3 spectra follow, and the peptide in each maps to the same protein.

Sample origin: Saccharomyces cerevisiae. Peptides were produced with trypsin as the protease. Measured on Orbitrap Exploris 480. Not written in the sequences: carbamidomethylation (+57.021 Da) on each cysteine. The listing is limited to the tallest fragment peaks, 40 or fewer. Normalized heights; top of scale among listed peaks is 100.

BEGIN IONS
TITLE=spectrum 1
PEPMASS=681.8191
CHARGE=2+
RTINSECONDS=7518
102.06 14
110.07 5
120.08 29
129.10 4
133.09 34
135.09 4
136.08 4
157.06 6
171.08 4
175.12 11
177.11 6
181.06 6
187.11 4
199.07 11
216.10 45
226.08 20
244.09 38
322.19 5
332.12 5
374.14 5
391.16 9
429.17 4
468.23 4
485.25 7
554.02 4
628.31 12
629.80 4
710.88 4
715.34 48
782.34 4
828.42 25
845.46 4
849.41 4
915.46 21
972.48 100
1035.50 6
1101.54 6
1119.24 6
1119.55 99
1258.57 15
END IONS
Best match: NEFGSLSE(me)YFR
Conf.: highly likely
Not ruled out: n/a
Ion assignments: imm(E) (102.06), imm(F) (120.08), imm(Y) (136.08), y1 (175.12), a2 (216.10), b2-H2O (226.08), b2 (244.09), y2 (322.19), b3-NH3 (374.14), b3 (391.16), y3-NH3 (468.23), y3 (485.25), y4 (628.31), y5 (715.34), y6 (828.42), y7 (915.46), y8 (972.48), y9-H2O (1101.54), y9 (1119.55)

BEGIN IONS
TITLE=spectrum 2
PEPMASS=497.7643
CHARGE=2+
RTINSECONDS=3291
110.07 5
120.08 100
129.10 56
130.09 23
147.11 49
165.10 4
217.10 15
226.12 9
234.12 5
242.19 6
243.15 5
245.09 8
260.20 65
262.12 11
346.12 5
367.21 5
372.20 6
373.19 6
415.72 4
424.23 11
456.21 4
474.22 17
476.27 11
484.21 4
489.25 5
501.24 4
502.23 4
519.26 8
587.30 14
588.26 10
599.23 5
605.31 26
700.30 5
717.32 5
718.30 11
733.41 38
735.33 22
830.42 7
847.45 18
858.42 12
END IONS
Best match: FNKETDIK
Conf.: almost certain
Not ruled out: n/a
Ion assignments: imm(F) (120.08), y1-H2O (129.10), y1-NH3 (130.09), y1 (147.11), a2 (234.12), y2-H2O (242.19), int NK (243.15), b2-NH3 (245.09), y2 (260.20), b2 (262.12), int ETD (346.12), y6++ (367.21), b3-NH3 (373.19), y7-NH3++ (415.72), y7++ (424.23), int KETD (474.22), y4 (476.27), prec-NH3++ (489.25), b4-H2O (501.24), b4-NH3 (502.23), b4 (519.26), y5-H2O (587.30), y5 (605.31), b6-H2O (717.32), b6-NH3 (718.30), y6 (733.41), b6 (735.33), y7-NH3 (830.42), y7 (847.45)

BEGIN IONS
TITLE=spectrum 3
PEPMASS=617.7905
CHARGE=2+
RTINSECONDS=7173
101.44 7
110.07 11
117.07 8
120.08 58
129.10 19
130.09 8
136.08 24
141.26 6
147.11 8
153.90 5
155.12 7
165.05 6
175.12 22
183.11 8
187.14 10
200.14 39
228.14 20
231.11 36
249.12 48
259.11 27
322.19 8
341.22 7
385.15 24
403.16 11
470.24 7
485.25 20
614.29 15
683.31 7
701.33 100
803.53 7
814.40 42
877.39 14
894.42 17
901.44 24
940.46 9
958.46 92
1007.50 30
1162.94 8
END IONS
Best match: EFGSLSEYFR
Conf.: almost certain
Not ruled out: n/a
Ion assignments: imm(F) (120.08), imm(Y) (136.08), y1 (175.12), a2 (249.12), b2-H2O (259.11), y2 (322.19), b4-H2O (403.16), y3 (485.25), y4 (614.29), y5-H2O (683.31), y5 (701.33), y7 (901.44), y8-H2O (940.46), y8 (958.46)

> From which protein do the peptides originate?
Mitochondrial inner membrane m-AAA protease component YTA10 (AFG3, P39925).

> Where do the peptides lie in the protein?
NEFGSLSEYFR (102-112), EFGSLSEYFR (103-112), FNKETDIK (277-284).

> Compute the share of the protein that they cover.
The protein has 761 residues and they cover 19 of them (2%).